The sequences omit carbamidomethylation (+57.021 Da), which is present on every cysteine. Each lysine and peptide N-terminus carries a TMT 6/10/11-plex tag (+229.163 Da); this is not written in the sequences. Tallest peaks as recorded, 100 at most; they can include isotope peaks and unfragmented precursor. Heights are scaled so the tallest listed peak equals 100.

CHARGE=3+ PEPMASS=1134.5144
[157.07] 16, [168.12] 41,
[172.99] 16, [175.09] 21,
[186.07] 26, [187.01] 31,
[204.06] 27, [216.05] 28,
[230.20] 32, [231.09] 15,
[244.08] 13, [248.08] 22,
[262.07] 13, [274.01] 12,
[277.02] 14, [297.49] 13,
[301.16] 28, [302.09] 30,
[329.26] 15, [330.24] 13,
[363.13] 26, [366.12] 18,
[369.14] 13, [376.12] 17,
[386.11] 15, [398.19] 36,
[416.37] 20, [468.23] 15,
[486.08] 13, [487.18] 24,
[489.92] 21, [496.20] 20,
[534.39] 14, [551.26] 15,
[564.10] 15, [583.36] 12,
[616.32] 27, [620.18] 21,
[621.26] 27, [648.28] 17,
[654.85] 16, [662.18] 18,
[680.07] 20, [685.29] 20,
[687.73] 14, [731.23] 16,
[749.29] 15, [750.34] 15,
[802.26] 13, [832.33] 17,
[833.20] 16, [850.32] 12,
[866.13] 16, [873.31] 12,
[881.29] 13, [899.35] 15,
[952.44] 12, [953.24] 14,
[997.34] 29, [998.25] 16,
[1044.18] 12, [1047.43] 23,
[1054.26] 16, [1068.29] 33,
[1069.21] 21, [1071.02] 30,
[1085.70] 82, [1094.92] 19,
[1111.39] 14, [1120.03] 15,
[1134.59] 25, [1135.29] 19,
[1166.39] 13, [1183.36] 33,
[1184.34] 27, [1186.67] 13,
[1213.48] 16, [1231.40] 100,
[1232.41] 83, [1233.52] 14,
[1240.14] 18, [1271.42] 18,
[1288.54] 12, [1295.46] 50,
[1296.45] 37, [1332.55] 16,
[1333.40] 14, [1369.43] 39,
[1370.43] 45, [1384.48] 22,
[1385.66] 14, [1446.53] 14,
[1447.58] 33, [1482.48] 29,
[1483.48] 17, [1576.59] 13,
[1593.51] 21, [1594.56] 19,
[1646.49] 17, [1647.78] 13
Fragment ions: 175.09 -> y1, 551.26 -> y4, 866.13 -> y7, 953.24 -> y8, 1054.26 -> y9, 1111.39 -> y10, 1295.46 -> y12, 648.28 -> y12(2+), 329.26 -> b1, 496.20 -> b2, 997.34 -> b7, 1068.29 -> b8, 1183.36 -> b9, 1369.43 -> b11, 1482.48 -> b12, 873.31 -> b14(2+), 398.19 -> b2-H3PO4, 899.35 -> b7-H3PO4, 1271.42 -> b11-H3PO4, 1384.48 -> b12-H3PO4, 301.16 -> a1, 662.18 -> b4-H2O or y5-H2O, 680.07 -> y5 or b4, 998.25 -> b7 iso1, 1069.21 -> b8 iso1, 1184.34 -> b9 iso1, 1296.45 -> y12 iso1, 1385.66 -> b12-H3PO4 iso1, 1483.48 -> b12 iso1
Proposed sequence: VS(ph)PSSTEADGELYVFNTPSGTSSVETQM(ox)R
Conf.: 0.90
PTMs: phosphorylation on S2 and oxidation on M28
Theoretical neutral mass: 3400.5221 Da
Precursor error: -0.2 ppm
Explained intensity: 30%
Bond coverage: 15 of 28
Protein: GRB2-associated-binding protein 1 (GAB1, Q13480)
Protein positions: 273-301
Taxon: Homo sapiens

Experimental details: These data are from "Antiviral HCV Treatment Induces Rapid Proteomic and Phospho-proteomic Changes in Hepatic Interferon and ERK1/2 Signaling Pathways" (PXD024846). Sample species: Homo sapiens. Sample conditions: material: liver biopsy; clinical group: chronic hepatitis C virus infection; treatment: before and after direct-acting antiviral therapy mixed in TMT plex. Instrument used: Orbitrap Fusion. Expect fragment mass errors of up to 0.5 m/z.